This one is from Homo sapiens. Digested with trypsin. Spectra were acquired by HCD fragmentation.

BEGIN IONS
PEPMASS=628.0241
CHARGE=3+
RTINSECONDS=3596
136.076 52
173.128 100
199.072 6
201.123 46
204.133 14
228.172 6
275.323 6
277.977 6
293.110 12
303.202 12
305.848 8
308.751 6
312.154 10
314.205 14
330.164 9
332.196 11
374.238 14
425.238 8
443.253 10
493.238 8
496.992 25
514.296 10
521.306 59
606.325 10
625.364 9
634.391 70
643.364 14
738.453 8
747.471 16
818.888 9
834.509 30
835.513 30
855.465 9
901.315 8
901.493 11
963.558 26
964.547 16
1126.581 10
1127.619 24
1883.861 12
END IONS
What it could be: {"SILLDTLYESIIFAVGK": 0.99}
Protein: Uncharacterized protein C8orf74 (C8orf74, Q6P047)
Residues: 42-58
Species: Homo sapiens
Identified fragments:
y2: 204.133
y3: 303.202
y4: 374.238
y5: 521.306
y6: 634.391
y7: 747.471
y8: 834.509
y9: 963.558
b2: 201.123
b3: 314.205
b6: 643.364
b8-H2O: 901.493
a2: 173.128
internal YE: 293.110
internal LDT-H2O: 312.154
internal LDT: 330.164
internal IFA: 332.196
imm Y: 136.076
y8+i: 835.513